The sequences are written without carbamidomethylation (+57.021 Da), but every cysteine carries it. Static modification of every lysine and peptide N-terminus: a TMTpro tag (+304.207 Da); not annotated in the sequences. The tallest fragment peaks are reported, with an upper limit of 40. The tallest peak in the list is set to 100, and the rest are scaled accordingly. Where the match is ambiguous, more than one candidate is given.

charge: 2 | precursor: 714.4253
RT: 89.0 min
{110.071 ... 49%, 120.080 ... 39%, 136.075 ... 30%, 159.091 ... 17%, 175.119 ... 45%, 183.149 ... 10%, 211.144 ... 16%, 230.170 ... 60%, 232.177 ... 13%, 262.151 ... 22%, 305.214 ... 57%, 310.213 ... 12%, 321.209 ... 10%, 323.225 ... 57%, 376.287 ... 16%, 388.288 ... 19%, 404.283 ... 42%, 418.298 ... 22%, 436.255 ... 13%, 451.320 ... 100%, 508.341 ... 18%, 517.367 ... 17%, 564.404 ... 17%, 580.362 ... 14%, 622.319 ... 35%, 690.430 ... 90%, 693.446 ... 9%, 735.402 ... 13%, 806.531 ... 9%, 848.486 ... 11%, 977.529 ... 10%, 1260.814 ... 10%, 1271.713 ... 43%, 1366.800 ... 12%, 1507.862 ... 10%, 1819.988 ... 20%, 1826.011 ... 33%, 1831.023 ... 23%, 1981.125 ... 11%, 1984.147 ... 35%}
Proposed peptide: MADILEK
Probability: 99%
Modified residues: only the fixed ones | Monoisotopic mass: 1426.8351 Da | Share of listed intensity explained: 25% | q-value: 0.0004 | Protein match: GRAM domain-containing protein 4 (Gramd4, Q8CB44) | Protein positions: 371-377 | Measured neutral mass: 1426.836 Da | Stretches of unproven order: A2-D3
Peaks accounted for: 305.214 (intact tag), 436.255 (b1), 451.320 (y1), 580.362 (y2), 622.319 (b3), 693.446 (y3), 735.402 (b4), 806.531 (y4), 848.486 (b5), 977.529 (b6)

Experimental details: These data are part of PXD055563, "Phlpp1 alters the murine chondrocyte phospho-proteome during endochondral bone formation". The sample comes from Mus musculus. Recorded for this sample: material: chondrocytes; extract: total protein (unenriched); fraction: 07. Digestion: trypsin. For these measurements the instrument was Orbitrap Fusion Lumos.